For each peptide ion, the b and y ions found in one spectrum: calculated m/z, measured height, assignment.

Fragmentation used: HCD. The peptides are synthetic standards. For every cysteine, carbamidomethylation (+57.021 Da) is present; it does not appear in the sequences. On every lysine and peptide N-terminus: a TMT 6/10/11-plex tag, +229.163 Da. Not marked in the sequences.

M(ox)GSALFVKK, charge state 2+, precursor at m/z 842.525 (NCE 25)
376.276;1000 = y_1,
377.206;680 = b_1,
592.296;330 = b_4,
654.891;710 = b_8++,
705.380;640 = b_5,
733.534;750 = y_2,
832.602;520 = y_3,
852.449;480 = b_6,
951.517;360 = b_7,
979.670;620 = y_4,
1092.755;320 = y_5,
1163.792;320 = y_6,
1307.845;560 = y_8

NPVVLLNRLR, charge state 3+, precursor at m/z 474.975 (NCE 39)
175.119;340 = y_1,
222.656;20 = y_3++,
279.677;20 = y_4++,
288.203;80 = y_2,
336.219;40 = y_5++,
344.213;1000 = b_1,
392.761;60 = y_6++,
441.266;90 = b_2,
442.295;50 = y_7++,
444.304;20 = y_3,
491.830;20 = y_8++,
540.356;760 = y_9++,
558.347;70 = y_4,
568.361;210 = b_8++,
624.903;60 = b_9++,
639.403;350 = b_4,
671.431;80 = y_5,
752.487;100 = b_5,
784.515;70 = y_6,
865.571;10 = b_6,
883.584;50 = y_7,
1079.705;10 = y_9

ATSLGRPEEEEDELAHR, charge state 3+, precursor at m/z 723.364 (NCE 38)
175.119;1000 = y_1,
301.207;180 = b_1,
312.178;140 = y_2,
383.215;110 = y_3,
402.255;110 = b_2,
408.250;340 = b_6++,
489.287;250 = b_3,
496.299;250 = y_4,
521.298;140 = b_8++,
585.819;120 = b_9++,
602.371;190 = b_4,
625.342;560 = y_5,
650.341;110 = b_10++,
659.393;180 = b_5,
677.299;70 = y_11++,
714.862;130 = b_11++,
740.369;150 = y_6,
772.375;700 = b_12++,
783.861;30 = y_13++,
836.897;660 = b_13++,
840.403;30 = y_14++,
869.411;140 = y_7,
883.919;60 = y_15++,
893.439;350 = b_14++,
928.957;260 = b_15++,
934.443;110 = y_16++,
997.487;200 = b_16++,
998.454;270 = y_8,
1127.496;180 = y_9,
1256.539;50 = y_10,
1353.592;320 = y_11,
1672.786;40 = b_13,
1856.907;30 = b_15

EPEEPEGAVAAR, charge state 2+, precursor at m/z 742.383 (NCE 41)
175.119;520 = y_1,
246.156;70 = y_2,
317.193;80 = y_3,
359.213;1000 = b_1,
385.711;20 = y_8++,
416.262;60 = y_4,
456.266;50 = b_2,
487.299;40 = y_5,
544.320;480 = y_6,
585.308;220 = b_3,
673.363;40 = y_7,
714.351;560 = b_4,
770.416;890 = y_8,
811.404;20 = b_5,
899.458;270 = y_9,
940.446;70 = b_6,
997.468;160 = b_7,
1028.501;90 = y_10,
1068.505;210 = b_8,
1125.553;940 = y_11,
1167.573;40 = b_9,
1238.610;30 = b_10

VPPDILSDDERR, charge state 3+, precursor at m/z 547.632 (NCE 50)
166.114;90 = y_2++,
175.119;630 = y_1,
230.635;150 = y_3++,
288.148;50 = y_4++,
329.239;1000 = b_1,
331.220;40 = y_2,
389.178;20 = y_6++,
426.291;50 = b_2,
445.720;10 = y_7++,
460.263;40 = y_3,
502.262;20 = y_8++,
575.290;10 = y_4,
638.371;320 = b_4,
751.455;10 = b_5

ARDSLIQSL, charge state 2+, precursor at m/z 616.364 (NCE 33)
132.102;130 = y_1,
219.134;260 = y_2,
301.207;10 = b_1,
330.187;70 = b_4++,
347.193;110 = y_3,
386.729;120 = b_5++,
443.271;250 = b_6++,
457.308;10 = b_2,
460.277;20 = y_4,
507.301;1000 = b_7++,
550.817;500 = b_8++,
572.335;140 = b_3,
659.367;20 = b_4,
660.393;20 = y_6,
772.451;70 = b_5,
885.536;150 = b_6,
1013.594;80 = b_7,
1100.626;10 = b_8